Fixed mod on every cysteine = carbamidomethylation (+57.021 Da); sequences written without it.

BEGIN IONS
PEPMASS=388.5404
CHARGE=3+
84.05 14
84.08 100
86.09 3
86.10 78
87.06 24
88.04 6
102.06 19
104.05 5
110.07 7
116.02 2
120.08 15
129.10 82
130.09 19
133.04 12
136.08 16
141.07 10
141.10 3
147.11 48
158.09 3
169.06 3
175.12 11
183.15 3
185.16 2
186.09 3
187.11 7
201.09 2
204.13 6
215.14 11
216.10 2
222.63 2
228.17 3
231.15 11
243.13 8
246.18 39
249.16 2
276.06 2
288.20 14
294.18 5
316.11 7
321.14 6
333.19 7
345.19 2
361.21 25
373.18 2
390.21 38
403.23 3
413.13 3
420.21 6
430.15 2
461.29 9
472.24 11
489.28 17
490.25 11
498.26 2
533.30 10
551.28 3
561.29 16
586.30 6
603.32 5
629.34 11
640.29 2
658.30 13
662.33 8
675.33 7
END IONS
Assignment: KFGGVNAEDVK
Posterior probability: 0.99
Could also be: n/a
Monoisotopic mass: 1162.5982 Da; Explained intensity: 64%; Bonds covered: 7 of 10; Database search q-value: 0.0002; Protein: NodB homology domain-containing protein (NEMVEDRAFT_v1g140878, A7T0W4); Position in protein: 126-136; Taxon: Nematostella vectensis; Precursor neutral mass: 1162.599 Da
Peaks accounted for: 84.08 (Imm-K-NH3), 129.10 (y1-H2O), 147.11 (y1), 246.18 (y2), 390.21 (b4), 361.21 (y3), 87.06 (Imm-N), 130.09 (y1-NH3), 102.06 (Imm-E), 489.28 (b5), 561.29 (y5), 120.08 (Imm-F), 84.05 (Imm-E-H2O), 658.30 (y6-NH3), 472.24 (y4-H2O), 461.29 (a5), 675.33 (y6), 316.11 (int(AED)), 333.19 (b3), 88.04 (Imm-D), 586.30 (b6-NH3), 603.32 (b6), 228.17 (y2-H2O), 158.09 (b3-H2O++), 373.18 (b4-NH3), 430.15 (int(NAED))

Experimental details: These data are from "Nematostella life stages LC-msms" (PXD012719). organism=Nematostella vectensis. Protease: trypsin. The instrument used was Q Exactive. Charge deconvolution was applied to those fragments whose charge was readable.